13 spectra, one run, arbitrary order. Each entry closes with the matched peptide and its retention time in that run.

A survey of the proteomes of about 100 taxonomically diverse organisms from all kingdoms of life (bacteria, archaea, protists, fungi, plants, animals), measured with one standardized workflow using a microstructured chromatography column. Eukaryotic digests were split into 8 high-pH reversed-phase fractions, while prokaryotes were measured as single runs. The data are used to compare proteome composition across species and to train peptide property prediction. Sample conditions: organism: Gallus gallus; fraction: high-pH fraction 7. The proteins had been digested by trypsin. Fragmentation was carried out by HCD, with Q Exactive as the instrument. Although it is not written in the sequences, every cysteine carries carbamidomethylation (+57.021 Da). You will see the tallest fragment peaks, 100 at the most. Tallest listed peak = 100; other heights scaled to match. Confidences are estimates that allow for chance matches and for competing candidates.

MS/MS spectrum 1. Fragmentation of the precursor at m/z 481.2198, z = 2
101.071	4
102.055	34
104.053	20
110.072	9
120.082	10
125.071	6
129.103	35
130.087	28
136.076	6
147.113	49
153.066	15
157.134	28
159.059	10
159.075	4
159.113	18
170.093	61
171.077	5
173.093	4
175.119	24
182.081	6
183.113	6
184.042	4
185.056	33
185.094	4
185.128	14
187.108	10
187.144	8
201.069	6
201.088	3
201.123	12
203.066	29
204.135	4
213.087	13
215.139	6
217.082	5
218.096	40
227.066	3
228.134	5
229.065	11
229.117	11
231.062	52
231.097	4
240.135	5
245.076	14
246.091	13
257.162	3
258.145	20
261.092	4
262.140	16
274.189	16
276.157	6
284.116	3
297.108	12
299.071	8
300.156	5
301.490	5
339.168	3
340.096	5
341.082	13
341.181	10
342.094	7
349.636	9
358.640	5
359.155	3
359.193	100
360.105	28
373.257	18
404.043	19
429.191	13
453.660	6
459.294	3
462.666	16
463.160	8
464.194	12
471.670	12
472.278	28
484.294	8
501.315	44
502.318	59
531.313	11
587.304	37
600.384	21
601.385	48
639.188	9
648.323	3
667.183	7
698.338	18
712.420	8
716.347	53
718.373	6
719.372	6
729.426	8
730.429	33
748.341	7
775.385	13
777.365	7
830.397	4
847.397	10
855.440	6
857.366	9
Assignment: NMEDLPDK 0.99
Fragment ions: 147.11 (y(1)) | 262.14 (y(2)) | 359.19 (y(3)) | 472.28 (y(4)) | 587.30 (y(5)) | 716.35 (y(6)) | 246.09 (b(2)) | 129.10 (y(1)-18) | 130.09 (y(1)-17) | 341.18 (y(3)-18) | 698.34 (y(6)-18) | 229.07 (b(2)-17) | 218.10 (a(2)) | 102.06 (imm. E) | 104.05 (imm. M)
tR = 51.9 min

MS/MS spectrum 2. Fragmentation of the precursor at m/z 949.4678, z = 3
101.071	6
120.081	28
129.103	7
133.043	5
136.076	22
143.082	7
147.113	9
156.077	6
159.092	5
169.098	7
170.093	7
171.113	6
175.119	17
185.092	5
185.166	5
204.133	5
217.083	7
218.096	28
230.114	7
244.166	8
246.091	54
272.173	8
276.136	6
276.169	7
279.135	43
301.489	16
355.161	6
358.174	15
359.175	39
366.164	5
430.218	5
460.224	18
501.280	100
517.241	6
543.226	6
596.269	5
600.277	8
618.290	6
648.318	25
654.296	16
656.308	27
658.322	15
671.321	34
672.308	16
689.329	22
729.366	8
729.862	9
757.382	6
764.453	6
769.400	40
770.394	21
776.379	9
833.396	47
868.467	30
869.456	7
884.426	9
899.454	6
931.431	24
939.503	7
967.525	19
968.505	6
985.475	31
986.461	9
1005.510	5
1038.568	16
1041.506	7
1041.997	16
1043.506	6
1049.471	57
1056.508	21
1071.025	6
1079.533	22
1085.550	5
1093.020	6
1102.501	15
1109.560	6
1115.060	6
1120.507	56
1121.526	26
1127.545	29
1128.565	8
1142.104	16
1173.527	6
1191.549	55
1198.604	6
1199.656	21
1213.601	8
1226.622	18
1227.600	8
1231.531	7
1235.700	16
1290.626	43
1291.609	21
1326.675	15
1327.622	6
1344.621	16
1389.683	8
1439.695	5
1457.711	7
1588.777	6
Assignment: NMITGTAPLDGCILVVAATDGQM(+15.99)PQTR 0.99
Fragment ions: 175.12 (y(1)) | 276.17 (y(2)) | 501.28 (y(4)) | 648.32 (y(5)) | 776.38 (y(6)) | 833.40 (y(7)) | 1049.47 (y(9)) | 1120.51 (y(10)) | 1191.55 (y(11)) | 596.27 (y(11)^2) | 1290.63 (y(12)) | 1389.68 (y(13)) | 1079.53 (y(20)^2) | 1115.06 (y(21)^2) | 246.09 (b(2)) | 359.18 (b(3)) | 460.22 (b(4)) | 517.24 (b(5)) | 618.29 (b(6)) | 689.33 (b(7)) | 899.45 (b(9)) | 1231.53 (b(12)) | 1344.62 (b(13)) | 1457.71 (b(14)) | 769.40 (y(7)-64) | 884.43 (y(8)-64) | 985.48 (y(9)-64) | 1056.51 (y(10)-64) | 1102.50 (y(10)-18) | 1127.55 (y(11)-64) | 1173.53 (y(11)-18) | 1226.62 (y(12)-64) | 1071.03 (y(20)-17^2) | 600.28 (b(6)-18) | 671.32 (b(7)-18) | 672.31 (b(7)-17) | 1327.62 (b(13)-17) | 1439.70 (b(14)-18) | 218.10 (a(2)) | 143.08 (AA internal) | 169.10 (AP internal) | 171.11 (VA internal) | 217.08 (TD internal) | 230.11 (QT internal) | 543.23 (PLDGC internal) | 656.31 (PLDGCI internal) | 101.07 (imm. Q) | 133.04 (imm. C(cam))
tR = 171.4 min

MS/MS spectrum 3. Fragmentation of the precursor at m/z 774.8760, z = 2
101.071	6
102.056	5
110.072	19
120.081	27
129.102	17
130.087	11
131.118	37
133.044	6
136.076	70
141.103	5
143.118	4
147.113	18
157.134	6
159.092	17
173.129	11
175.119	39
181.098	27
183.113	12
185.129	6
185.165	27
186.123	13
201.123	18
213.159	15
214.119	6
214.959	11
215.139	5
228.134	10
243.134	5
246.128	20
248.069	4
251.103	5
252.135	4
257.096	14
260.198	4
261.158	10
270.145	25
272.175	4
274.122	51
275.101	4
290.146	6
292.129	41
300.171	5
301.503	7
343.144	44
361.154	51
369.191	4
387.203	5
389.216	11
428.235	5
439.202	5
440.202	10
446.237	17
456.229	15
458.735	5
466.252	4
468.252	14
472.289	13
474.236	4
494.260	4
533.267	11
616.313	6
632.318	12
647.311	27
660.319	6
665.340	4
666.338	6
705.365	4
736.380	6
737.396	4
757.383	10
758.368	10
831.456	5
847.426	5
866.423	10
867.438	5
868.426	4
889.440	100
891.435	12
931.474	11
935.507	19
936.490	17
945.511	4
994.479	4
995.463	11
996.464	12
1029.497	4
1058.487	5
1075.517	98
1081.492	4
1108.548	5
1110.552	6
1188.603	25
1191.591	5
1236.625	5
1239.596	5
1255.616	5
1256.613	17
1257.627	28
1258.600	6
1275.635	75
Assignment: LCSLWLENSGVDR 0.99
Fragment ions: 175.12 (y(1)) | 290.15 (y(2)) | 389.22 (y(3)) | 446.24 (y(4)) | 533.27 (y(5)) | 647.31 (y(6)) | 889.44 (y(8)) | 1075.52 (y(9)) | 1188.60 (y(10)) | 1275.64 (y(11)) | 274.12 (b(2)) | 361.15 (b(3)) | 474.24 (b(4)) | 660.32 (b(5)) | 1058.49 (y(9)-17) | 1257.63 (y(11)-18) | 1258.60 (y(11)-17) | 343.14 (b(3)-18) | 456.23 (b(4)-18) | 246.13 (a(2)) | 632.32 (a(5)) | 173.13 (SL-28 internal) | 183.11 (SL-18 internal) | 201.12 (SL internal) | 215.14 (LE-28 internal) | 243.13 (LE internal) | 248.07 (CS internal) | 272.18 (LW-28 internal) | 300.17 (LW internal) | 369.19 (SLW-18 internal) | 387.20 (SLW internal) | 102.06 (imm. E) | 133.04 (imm. C(cam)) | 159.09 (imm. W)
tR = 124.9 min

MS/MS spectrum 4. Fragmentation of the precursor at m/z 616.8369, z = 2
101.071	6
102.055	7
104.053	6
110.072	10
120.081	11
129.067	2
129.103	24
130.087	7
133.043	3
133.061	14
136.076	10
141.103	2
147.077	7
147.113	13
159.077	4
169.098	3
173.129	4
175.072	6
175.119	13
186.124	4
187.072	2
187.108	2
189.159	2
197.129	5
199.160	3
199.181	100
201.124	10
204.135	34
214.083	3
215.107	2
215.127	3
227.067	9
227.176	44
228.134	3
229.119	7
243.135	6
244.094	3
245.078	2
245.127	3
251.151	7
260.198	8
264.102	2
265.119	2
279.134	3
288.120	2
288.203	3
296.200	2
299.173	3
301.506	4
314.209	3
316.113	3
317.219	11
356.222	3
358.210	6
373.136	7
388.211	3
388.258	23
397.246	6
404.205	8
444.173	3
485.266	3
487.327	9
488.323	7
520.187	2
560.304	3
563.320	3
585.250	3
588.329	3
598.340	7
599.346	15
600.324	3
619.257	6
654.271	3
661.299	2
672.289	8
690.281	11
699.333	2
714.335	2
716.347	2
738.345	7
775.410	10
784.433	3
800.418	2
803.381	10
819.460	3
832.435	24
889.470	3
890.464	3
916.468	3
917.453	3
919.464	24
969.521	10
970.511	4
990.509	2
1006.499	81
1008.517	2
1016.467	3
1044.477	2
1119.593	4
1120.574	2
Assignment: LLSSGCGAVAIGK 0.99
Fragment ions: 147.11 (y(1)) | 204.14 (y(2)) | 317.22 (y(3)) | 388.26 (y(4)) | 487.33 (y(5)) | 775.41 (y(8)) | 388.21 (y(8)^2) | 832.44 (y(9)) | 919.46 (y(10)) | 1006.50 (y(11)) | 1119.59 (y(12)) | 227.18 (b(2)) | 314.21 (b(3)) | 916.47 (b(10)) | 129.10 (y(1)-18) | 130.09 (y(1)-17) | 186.12 (y(2)-18) | 187.11 (y(2)-17) | 296.20 (b(3)-18) | 199.18 (a(2)) | 101.07 (GA-28 internal) | 129.07 (GA internal) | 147.08 (SS-28 internal) | 173.13 (LS-28 internal) | 175.07 (SS internal) | 201.12 (LS internal) | 228.13 (GAV internal) | 299.17 (GAVA internal) | 133.04 (imm. C(cam))
tR = 82.7 min

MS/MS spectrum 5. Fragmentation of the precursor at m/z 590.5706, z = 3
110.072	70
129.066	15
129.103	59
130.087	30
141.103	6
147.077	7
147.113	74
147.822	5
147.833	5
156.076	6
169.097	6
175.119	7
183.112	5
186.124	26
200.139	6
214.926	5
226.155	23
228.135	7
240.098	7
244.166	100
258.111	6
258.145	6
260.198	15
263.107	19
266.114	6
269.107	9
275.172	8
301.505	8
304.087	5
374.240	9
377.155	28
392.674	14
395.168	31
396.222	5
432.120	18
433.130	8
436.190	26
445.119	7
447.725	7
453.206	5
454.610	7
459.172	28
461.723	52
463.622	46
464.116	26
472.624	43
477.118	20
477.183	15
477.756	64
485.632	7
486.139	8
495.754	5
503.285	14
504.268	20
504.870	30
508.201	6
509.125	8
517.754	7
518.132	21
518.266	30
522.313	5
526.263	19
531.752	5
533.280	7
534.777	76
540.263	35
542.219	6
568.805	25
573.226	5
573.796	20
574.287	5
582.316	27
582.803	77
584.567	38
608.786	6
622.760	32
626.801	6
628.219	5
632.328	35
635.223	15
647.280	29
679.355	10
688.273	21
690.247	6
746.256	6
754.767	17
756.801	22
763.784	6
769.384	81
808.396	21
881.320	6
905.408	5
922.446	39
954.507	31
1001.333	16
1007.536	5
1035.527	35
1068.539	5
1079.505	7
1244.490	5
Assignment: EQHMGSGGDSHGCGEPK 0.99
Fragment ions: 147.11 (y(1)) | 244.17 (y(2)) | 647.28 (y(6)) | 392.67 (y(7)^2) | 436.19 (y(8)^2) | 1244.49 (y(13)) | 622.76 (y(13)^2) | 688.27 (y(14)^2) | 756.80 (y(15)^2) | 504.87 (y(15)^3) | 258.11 (b(2)) | 395.17 (b(3)) | 129.10 (y(1)-18) | 130.09 (y(1)-17) | 226.16 (y(2)-18) | 542.22 (y(11)-17^2) | 240.10 (b(2)-18) | 377.16 (b(3)-18) | 508.20 (b(4)-18) | 881.32 (b(9)-18) | 690.25 (b(14)-18^2) | 754.77 (b(15)-18^2) | 584.57 (precursor-18^3) | 110.07 (imm. H)
tR = 21.7 min

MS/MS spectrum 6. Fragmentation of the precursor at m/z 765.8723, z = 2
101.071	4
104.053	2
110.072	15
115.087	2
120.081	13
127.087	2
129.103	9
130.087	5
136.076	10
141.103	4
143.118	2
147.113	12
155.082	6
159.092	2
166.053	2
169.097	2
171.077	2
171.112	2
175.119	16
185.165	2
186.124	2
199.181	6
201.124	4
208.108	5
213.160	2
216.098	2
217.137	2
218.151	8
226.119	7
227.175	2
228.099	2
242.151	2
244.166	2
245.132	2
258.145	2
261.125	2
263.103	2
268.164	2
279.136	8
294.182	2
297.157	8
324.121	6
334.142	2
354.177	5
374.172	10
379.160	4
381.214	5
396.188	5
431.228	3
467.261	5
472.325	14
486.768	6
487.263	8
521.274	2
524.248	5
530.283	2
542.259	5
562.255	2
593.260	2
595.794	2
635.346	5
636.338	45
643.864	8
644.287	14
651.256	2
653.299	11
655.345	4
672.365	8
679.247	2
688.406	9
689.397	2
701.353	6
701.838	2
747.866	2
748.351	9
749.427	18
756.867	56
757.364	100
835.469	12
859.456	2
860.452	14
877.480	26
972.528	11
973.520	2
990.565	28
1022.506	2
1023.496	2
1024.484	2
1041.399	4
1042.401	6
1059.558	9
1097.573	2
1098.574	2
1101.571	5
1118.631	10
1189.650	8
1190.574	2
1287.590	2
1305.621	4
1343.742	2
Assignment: QPDMSHFTDLALR 0.99
Fragment ions: 175.12 (y(1)) | 472.33 (y(4)) | 688.41 (y(6)) | 835.47 (y(7)) | 972.53 (y(8)) | 486.77 (y(8)^2) | 1059.56 (y(9)) | 530.28 (y(9)^2) | 1305.62 (y(11)) | 701.84 (y(12)^2) | 226.12 (b(2)) | 521.27 (y(9)-18^2) | 208.11 (b(2)-18) | 324.12 (b(3)-17) | 679.25 (b(6)-17) | 1042.40 (b(9)-17) | 101.07 (a(1)) | 756.87 (precursor-18^2) | 757.36 (precursor-17^2) | 104.05 (imm. M) | 110.07 (imm. H) | 120.08 (imm. F)
Probable co-eluting peptide: TSGPAQIQLPSASFK (2+), giving 147.11 (y(1)) | 294.18 (y(2)) | 381.21 (y(3)) | 542.26 (b(6)) | 636.34 (y(6)) | 655.35 (b(7)) | 877.48 (y(8)) | 990.57 (y(9)) | 1343.74 (y(13))
tR = 123.0 min

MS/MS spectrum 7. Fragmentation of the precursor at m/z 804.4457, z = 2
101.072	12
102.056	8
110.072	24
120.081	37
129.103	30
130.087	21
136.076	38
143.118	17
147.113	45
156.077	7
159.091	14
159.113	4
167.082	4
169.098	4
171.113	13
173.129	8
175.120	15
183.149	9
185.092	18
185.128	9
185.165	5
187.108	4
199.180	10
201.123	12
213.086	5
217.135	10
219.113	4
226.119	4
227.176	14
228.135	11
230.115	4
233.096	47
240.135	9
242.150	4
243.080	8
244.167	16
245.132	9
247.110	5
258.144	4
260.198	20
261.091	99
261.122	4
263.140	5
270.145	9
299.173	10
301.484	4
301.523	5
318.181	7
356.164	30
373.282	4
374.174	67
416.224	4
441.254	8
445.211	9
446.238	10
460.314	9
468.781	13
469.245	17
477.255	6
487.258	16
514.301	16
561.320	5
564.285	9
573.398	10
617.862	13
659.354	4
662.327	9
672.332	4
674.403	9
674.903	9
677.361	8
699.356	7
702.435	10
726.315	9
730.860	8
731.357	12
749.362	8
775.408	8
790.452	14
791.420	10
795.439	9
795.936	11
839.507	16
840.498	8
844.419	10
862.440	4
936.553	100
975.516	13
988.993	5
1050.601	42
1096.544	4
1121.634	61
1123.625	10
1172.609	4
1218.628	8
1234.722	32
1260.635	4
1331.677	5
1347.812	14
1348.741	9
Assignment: EMLLANPHELSLLK 0.99
Fragment ions: 147.11 (y(1)) | 260.20 (y(2)) | 373.28 (y(3)) | 460.31 (y(4)) | 573.40 (y(5)) | 702.44 (y(6)) | 839.51 (y(7)) | 936.55 (y(8)) | 468.78 (y(8)^2) | 1050.60 (y(9)) | 1121.63 (y(10)) | 561.32 (y(10)^2) | 1234.72 (y(11)) | 617.86 (y(11)^2) | 1347.81 (y(12)) | 674.40 (y(12)^2) | 261.09 (b(2)) | 374.17 (b(3)) | 487.26 (b(4)) | 672.33 (b(6)) | 129.10 (y(1)-18) | 130.09 (y(1)-17) | 243.08 (b(2)-18) | 356.16 (b(3)-18) | 469.25 (b(4)-18) | 445.21 (b(8)-17^2) | 1331.68 (b(12)-17) | 102.06 (a(1)) | 233.10 (a(2)) | 795.44 (precursor-18^2) | 795.94 (precursor-17^2) | 173.13 (LS-28 internal) | 185.13 (LA internal) | 199.18 (LL-28 internal) | 201.12 (LS internal) | 227.18 (LL internal) | 245.13 (ML internal) | 299.17 (LAN internal) | 677.36 (PHELSL internal) | 110.07 (imm. H) | 674.90 (y(12)^2 M+1)
tR = 152.0 min

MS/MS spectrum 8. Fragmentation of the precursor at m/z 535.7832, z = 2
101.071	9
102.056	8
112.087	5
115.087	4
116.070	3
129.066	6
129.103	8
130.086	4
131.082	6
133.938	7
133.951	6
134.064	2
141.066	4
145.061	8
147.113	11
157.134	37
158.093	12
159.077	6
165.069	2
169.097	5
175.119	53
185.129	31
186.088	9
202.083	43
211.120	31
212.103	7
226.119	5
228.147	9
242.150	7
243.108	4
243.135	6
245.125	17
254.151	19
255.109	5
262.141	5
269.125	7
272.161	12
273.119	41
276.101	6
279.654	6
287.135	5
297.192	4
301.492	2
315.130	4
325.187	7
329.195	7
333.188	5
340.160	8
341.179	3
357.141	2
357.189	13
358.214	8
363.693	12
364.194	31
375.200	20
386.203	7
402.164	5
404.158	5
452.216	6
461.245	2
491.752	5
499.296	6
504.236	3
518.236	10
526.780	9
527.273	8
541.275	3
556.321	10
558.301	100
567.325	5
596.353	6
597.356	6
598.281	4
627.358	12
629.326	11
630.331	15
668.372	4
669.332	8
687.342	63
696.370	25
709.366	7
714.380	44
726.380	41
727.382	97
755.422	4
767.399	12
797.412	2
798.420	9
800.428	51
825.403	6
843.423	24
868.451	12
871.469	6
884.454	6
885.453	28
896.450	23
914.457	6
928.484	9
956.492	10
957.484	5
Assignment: AREPLEAER 0.99
Fragment ions: 175.12 (y(1)) | 375.20 (y(3)) | 714.38 (y(6)) | 843.42 (y(7)) | 228.15 (b(2)) | 357.19 (b(3)) | 567.33 (b(5)) | 696.37 (b(6)) | 767.40 (b(7)) | 896.45 (b(8)) | 158.09 (y(1)-17) | 287.14 (y(2)-17) | 491.75 (y(8)-17^2) | 211.12 (b(2)-17) | 340.16 (b(3)-17) | 329.20 (a(3)) | 668.37 (a(6)) | 868.45 (a(8)) | 526.78 (precursor-18^2) | 527.27 (precursor-17^2) | 102.06 (imm. E) | 112.09 (imm. R-17)
Probable co-eluting peptide: SGGAIEPQGTR (2+), giving 145.06 (b(2)) | 202.08 (b(3)) | 273.12 (b(4)) | 333.19 (y(3)) | 386.20 (b(5)) | 461.25 (y(4)) | 558.30 (y(5)) | 687.34 (y(6)) | 800.43 (y(7)) | 871.47 (y(8)) | 928.48 (y(9))
tR = 30.0 min

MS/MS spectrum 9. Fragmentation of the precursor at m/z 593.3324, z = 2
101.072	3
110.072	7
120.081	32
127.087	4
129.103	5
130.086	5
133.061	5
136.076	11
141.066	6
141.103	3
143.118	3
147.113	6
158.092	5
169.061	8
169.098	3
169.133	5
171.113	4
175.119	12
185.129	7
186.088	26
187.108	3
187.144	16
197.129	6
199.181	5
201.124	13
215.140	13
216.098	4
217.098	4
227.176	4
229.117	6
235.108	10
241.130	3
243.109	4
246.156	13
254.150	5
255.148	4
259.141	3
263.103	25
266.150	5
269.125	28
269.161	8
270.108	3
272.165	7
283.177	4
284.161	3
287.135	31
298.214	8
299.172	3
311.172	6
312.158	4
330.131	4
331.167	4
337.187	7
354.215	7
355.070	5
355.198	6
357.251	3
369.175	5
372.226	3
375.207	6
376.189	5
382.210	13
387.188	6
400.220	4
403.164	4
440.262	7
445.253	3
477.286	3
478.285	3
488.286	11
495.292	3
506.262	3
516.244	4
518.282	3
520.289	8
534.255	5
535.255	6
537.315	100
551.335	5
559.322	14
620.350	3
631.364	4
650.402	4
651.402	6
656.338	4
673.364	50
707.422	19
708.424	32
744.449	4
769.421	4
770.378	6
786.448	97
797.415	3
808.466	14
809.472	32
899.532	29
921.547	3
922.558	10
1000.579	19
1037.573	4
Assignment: ANTILNALEAR 0.99
Fragment ions: 175.12 (y(1)) | 246.16 (y(2)) | 488.29 (y(4)) | 559.32 (y(5)) | 673.36 (y(6)) | 337.19 (y(6)^2) | 786.45 (y(7)) | 899.53 (y(8)) | 1000.58 (y(9)) | 186.09 (b(2)) | 287.14 (b(3)) | 400.22 (b(4)) | 656.34 (y(6)-17) | 769.42 (y(7)-17) | 169.06 (b(2)-17) | 269.13 (b(3)-18) | 270.11 (b(3)-17) | 382.21 (b(4)-18) | 495.29 (b(5)-18) | 158.09 (a(2)) | 259.14 (a(3)) | 372.23 (a(4)) | 299.17 (LNA internal)
Probable co-eluting peptide: FDLTGLPPAPR (2+), giving 263.10 (b(2)) | 376.19 (b(3)) | 440.26 (y(4)) | 534.26 (b(5)) | 537.32 (y(5)) | 650.40 (y(6)) | 707.42 (y(7)) | 808.47 (y(8)) | 921.55 (y(9))
tR = 126.2 min

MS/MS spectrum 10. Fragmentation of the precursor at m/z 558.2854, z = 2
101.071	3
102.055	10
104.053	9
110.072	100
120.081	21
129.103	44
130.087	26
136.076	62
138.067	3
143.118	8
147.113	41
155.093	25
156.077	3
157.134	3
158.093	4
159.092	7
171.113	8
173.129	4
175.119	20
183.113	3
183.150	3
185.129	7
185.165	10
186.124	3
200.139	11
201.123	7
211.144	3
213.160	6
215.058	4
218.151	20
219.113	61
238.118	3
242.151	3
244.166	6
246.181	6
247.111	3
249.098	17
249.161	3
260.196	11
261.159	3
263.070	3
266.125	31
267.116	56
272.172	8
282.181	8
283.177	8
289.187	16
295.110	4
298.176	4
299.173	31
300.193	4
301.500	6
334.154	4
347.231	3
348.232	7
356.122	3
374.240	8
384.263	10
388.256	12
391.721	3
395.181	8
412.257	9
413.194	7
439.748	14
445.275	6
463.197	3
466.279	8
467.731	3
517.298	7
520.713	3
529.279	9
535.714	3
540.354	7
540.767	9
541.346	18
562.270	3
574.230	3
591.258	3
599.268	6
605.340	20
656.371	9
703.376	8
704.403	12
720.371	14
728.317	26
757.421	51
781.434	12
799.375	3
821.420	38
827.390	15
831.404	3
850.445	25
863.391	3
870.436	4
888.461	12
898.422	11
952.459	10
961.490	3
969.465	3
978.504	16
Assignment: HQFWEVAAK 0.99
Fragment ions: 147.11 (y(1)) | 218.15 (y(2)) | 289.19 (y(3)) | 388.26 (y(4)) | 517.30 (y(5)) | 703.38 (y(6)) | 850.45 (y(7)) | 978.50 (y(8)) | 266.13 (b(2)) | 413.19 (b(3)) | 599.27 (b(4)) | 728.32 (b(5)) | 827.39 (b(6)) | 898.42 (b(7)) | 969.47 (b(8)) | 129.10 (y(1)-18) | 130.09 (y(1)-17) | 200.14 (y(2)-18) | 201.12 (y(2)-17) | 249.10 (b(2)-17) | 395.18 (b(3)-18) | 242.15 (VAA internal) | 463.20 (FWE internal) | 562.27 (FWEV internal) | 591.26 (QFWE internal) | 101.07 (imm. Q) | 102.06 (imm. E) | 110.07 (imm. H) | 120.08 (imm. F) | 159.09 (imm. W)
tR = 85.5 min

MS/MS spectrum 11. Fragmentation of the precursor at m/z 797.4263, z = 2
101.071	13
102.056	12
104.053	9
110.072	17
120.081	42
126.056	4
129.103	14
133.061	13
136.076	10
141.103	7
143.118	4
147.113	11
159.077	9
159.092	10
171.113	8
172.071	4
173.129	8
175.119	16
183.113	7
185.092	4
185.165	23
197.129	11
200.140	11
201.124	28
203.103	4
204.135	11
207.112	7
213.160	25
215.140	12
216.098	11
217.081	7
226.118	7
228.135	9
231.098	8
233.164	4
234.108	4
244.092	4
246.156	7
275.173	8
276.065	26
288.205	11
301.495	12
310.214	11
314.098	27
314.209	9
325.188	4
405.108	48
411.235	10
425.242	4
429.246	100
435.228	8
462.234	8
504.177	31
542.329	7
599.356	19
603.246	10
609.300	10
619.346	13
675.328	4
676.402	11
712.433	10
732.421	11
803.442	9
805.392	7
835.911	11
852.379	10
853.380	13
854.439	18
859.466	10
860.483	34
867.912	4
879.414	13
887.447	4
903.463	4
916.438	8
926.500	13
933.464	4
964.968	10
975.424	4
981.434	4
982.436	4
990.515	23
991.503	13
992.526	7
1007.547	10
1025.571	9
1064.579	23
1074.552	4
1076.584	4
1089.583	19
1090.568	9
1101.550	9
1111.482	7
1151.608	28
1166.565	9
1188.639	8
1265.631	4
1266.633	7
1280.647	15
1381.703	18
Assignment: VLTESGFGAITTEIR 0.99
Fragment ions: 175.12 (y(1)) | 288.21 (y(2)) | 619.35 (y(5)) | 732.42 (y(6)) | 860.48 (y(8)) | 1007.55 (y(9)) | 1064.58 (y(10)) | 1151.61 (y(11)) | 1280.65 (y(12)) | 1381.70 (y(13)) | 213.16 (b(2)) | 314.21 (b(3)) | 1076.58 (b(11)) | 990.52 (y(9)-17) | 425.24 (b(4)-18) | 185.17 (a(2)) | 102.06 (imm. E) | 120.08 (imm. F)
tR = 142.0 min

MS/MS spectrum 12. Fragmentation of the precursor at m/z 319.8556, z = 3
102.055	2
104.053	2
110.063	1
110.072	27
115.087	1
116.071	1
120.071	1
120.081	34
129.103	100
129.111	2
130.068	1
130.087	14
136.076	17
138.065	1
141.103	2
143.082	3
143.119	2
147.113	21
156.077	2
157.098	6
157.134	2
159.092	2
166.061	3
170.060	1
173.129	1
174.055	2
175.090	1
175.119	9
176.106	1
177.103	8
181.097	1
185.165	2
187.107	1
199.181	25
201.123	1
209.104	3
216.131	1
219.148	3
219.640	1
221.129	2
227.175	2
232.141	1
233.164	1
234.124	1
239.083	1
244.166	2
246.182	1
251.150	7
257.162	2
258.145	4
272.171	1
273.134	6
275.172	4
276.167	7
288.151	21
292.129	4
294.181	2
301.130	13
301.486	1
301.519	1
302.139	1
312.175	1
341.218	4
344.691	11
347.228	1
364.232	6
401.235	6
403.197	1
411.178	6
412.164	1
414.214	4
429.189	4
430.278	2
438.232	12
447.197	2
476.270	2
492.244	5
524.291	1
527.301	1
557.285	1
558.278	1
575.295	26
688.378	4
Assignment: GVLIHYQK 0.99
Fragment ions: 147.11 (y(1)) | 275.17 (y(2)) | 438.23 (y(3)) | 575.30 (y(4)) | 288.15 (y(4)^2) | 688.38 (y(5)) | 344.69 (y(5)^2) | 401.24 (y(6)^2) | 157.10 (b(2)) | 130.09 (y(1)-17) | 257.16 (y(2)-18) | 258.15 (y(2)-17) | 557.29 (y(4)-18) | 129.10 (a(2)) | 199.18 (LI-28 internal) | 227.18 (LI internal) | 251.15 (IH internal) | 273.13 (HY-28 internal) | 292.13 (YQ internal) | 301.13 (HY internal) | 364.23 (LIH internal) | 414.21 (IHY internal) | 429.19 (HYQ internal) | 527.30 (LIHY internal) | 110.07 (imm. H) | 136.08 (imm. Y)
tR = 54.6 min

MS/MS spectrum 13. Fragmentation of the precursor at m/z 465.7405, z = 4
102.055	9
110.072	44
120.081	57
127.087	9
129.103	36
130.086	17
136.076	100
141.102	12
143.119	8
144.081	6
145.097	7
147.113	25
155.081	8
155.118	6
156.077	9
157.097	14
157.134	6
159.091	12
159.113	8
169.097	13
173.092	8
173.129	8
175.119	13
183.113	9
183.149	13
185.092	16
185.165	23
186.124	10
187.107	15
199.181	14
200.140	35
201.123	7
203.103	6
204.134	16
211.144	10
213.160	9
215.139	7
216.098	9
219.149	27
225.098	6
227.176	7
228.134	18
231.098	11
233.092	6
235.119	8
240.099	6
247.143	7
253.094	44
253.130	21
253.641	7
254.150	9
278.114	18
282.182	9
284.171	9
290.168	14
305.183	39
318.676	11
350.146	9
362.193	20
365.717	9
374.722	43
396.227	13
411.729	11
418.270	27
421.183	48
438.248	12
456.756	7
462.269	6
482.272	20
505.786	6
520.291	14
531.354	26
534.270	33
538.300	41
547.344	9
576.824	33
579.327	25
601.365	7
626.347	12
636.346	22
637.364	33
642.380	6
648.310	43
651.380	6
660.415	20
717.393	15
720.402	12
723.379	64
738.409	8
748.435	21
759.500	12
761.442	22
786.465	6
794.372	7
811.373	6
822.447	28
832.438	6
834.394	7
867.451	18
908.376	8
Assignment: DHPALNYNIVSGPPTHK 0.99
Fragment ions: 147.11 (y(1)) | 284.17 (y(2)) | 482.27 (y(4)) | 579.33 (y(5)) | 290.17 (y(5)^2) | 636.35 (y(6)) | 318.68 (y(6)^2) | 723.38 (y(7)) | 362.19 (y(7)^2) | 822.45 (y(8)) | 411.73 (y(8)^2) | 253.09 (b(2)) | 350.15 (b(3)) | 421.18 (b(4)) | 534.27 (b(5)) | 648.31 (b(6)) | 811.37 (b(7)) | 129.10 (y(1)-18) | 130.09 (y(1)-17) | 225.10 (a(2)) | 282.18 (PAL internal) | 396.23 (PALN internal) | 110.07 (imm. H) | 136.08 (imm. Y)
tR = 90.7 min